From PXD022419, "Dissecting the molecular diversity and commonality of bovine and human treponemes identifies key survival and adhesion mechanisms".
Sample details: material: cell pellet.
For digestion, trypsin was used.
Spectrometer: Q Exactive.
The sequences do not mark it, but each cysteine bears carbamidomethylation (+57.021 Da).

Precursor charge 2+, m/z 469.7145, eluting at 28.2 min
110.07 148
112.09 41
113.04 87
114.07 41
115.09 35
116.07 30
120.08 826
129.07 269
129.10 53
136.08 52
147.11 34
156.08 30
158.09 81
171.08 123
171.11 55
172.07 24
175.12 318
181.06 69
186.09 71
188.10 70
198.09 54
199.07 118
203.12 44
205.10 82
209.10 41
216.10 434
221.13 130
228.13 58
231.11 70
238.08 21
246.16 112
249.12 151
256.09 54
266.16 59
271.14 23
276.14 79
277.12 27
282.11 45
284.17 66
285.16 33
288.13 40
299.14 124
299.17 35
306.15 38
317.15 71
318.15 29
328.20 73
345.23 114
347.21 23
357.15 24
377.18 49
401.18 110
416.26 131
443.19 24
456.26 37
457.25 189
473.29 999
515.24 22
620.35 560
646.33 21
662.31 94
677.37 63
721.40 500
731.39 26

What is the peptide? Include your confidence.
1. FEFCAHK, probability 0.95

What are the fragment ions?
147.11 = y1 +K; 284.17 = y2 +H; 515.24 = y4 +CA; 662.31 = y5 +F; 277.12 = b2 +FE; 129.10 = y1-H2O; 266.16 = y2-H2O; 249.12 = a2; 110.07 = immonium H; 120.08 = immonium F
Probable second peptide in the scan: TNTFGAVAR (2+, m/z 468.75): 175.12 = y1; 216.10 = b2; 246.16 = y2; 317.15 = b3; 345.23 = y3; 416.26 = y4; 473.29 = y5; 620.35 = y6; 721.40 = y7